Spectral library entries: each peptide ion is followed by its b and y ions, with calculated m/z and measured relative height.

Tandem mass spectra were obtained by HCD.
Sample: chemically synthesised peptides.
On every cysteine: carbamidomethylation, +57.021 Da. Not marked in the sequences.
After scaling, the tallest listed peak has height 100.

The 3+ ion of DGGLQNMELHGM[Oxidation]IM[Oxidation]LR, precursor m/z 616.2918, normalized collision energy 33
230.077	100 b_3+
173.056	40 b_2+
752.379	32 y_6+
688.828	27 y_11++
889.438	26 y_7+
445.223	24 y_7++
175.119	18 y_1+
631.806	17 y_10++
343.161	16 b_4+
752.857	12 y_12++
501.765	11 y_8++
566.286	10 y_9++
1002.522	8 y_8+
288.203	6 y_2+
435.238	6 y_3+
1131.565	6 y_9+
809.399	5 y_13++
548.323	4 y_4+
695.358	2 y_5+
471.220	2 b_5+
1262.605	2 y_10+
837.910	2 y_14++
585.263	1 b_6+

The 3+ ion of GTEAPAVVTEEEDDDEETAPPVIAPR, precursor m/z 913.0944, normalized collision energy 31
749.467	100 y_7+
375.237	56 y_7++
343.209	15 y_3+
175.119	15 y_1+
725.383	13 b_8+
820.504	12 y_8+
652.414	11 y_6+
921.552	10 y_9+
626.314	9 b_7+
527.246	9 b_6+
288.119	9 b_3+
359.156	8 b_4+
272.172	8 y_2+
159.076	7 b_2+
456.293	7 y_4+
326.711	6 y_6++
555.361	4 y_5+
410.756	3 y_8++
1050.594	3 y_10+
1179.637	3 y_11+
891.905	2 y_16++
826.430	2 b_9+
1294.664	1 y_12+
172.108	1 y_3++
1213.558	1 b_12+
456.209	1 b_5+
1558.639	1 b_15+
1084.516	1 b_11+
955.473	1 b_10+
1524.718	1 y_14+
1340.627	1 y_25++
1917.772	1 b_18+
1443.612	1 b_14+
1687.682	1 b_16+

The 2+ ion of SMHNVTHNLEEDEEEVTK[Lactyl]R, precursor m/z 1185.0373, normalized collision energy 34
175.119	100 y_1+
1163.526	88 b_10+
833.344	47 b_14++
1077.506	27 y_8+
569.250	24 b_5+

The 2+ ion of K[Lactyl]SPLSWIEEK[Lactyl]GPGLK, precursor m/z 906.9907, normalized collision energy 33
471.293	100 y_5+
929.494	78 y_8+
288.155	69 b_2+
147.113	62 y_1+
414.271	62 y_4+
1042.578	60 y_9+
1315.689	55 y_11+
385.208	50 b_3+
671.409	48 y_6+
1228.657	45 y_10+
800.451	26 y_7+
260.197	26 y_2+
771.404	14 b_6+

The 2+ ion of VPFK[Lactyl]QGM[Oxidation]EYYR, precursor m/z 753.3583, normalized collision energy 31
703.824	100 y_10++
197.128	53 b_2+
175.119	52 y_1+
962.404	42 y_7+
581.763	41 y_8++
834.345	30 y_6+
338.182	28 y_2+
501.246	26 y_3+
655.298	25 y_9++
544.313	24 b_4+
1162.520	23 y_8+
1309.588	15 y_9+
344.197	12 b_3+
672.372	10 b_5+
630.288	7 y_4+
1005.471	4 b_8+
777.324	4 y_5+
876.428	2 b_7+
1168.534	2 b_9+
1406.641	1 y_10+

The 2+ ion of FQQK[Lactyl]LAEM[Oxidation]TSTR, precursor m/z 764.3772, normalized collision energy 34
276.134	100 b_2+
924.445	99 y_8+
811.361	80 y_7+
1252.620	54 y_10+
175.119	44 y_1+
740.324	43 y_6+
1124.562	35 y_9+
404.193	34 b_3+
464.246	30 y_4+
611.282	27 y_5+
604.309	26 b_4+
677.321	22 b_11++
363.199	14 y_3+

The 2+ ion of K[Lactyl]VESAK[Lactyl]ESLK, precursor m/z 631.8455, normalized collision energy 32
963.499	100 y_8+
147.113	87 y_1+
300.192	68 b_2+
502.251	62 b_8++
476.271	46 y_4+
1062.568	35 y_9+
834.457	33 y_7+
347.229	33 y_3+
429.234	27 b_3+
260.197	26 y_2+
747.425	15 y_6+
676.388	15 y_5+
294.155	11 b_5++
1003.494	4 b_8+
458.735	3 b_7++
338.697	2 y_5++

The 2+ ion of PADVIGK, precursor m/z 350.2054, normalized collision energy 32
602.351	100 y_6+
204.134	77 y_2+
147.113	69 y_1+
284.124	48 b_3+
531.314	40 y_5+
169.097	33 b_2+
383.193	31 b_4+
317.218	29 y_3+
416.287	21 y_4+
496.277	3 b_5+
553.298	1 b_6+